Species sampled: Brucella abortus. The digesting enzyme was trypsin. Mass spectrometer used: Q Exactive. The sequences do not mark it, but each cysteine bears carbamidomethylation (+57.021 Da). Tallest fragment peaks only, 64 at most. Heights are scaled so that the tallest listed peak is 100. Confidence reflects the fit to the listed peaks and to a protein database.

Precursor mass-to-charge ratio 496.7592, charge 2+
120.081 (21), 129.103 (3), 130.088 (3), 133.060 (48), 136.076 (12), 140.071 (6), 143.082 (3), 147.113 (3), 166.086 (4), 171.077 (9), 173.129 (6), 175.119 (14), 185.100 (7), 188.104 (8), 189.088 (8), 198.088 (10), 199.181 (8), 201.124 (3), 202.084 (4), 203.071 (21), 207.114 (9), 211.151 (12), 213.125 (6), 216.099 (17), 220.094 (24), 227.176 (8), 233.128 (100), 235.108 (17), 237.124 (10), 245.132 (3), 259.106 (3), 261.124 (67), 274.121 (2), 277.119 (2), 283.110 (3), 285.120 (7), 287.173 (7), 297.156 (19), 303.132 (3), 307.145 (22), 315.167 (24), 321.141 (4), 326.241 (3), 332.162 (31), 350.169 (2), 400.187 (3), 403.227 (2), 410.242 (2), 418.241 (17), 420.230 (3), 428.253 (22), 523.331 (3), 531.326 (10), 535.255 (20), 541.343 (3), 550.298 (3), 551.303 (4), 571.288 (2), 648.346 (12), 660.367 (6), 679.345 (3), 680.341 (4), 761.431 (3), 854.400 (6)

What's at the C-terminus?
N, that is, asparagine.

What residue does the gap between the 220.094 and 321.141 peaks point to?
They sit 101.047 apart, and that matches threonine (T) (residue mass 101.048).

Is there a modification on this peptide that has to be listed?
No, there is none to report.

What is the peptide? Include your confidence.
NTVIIMTSN
How sure: 0.99

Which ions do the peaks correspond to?
y1 133.060 | b3 315.167 | y2 220.094 | b4 428.253 | b3-H2O 297.156 | b2 216.099 | b2-H2O 198.088 | a2 188.104 | a3 287.173 | y2-H2O 202.084 | y3 321.141 | b5 541.343 | b5-H2O 523.331 | y3-H2O 303.132 | b4-H2O 410.242

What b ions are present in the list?
b2, b3, b4 and b5.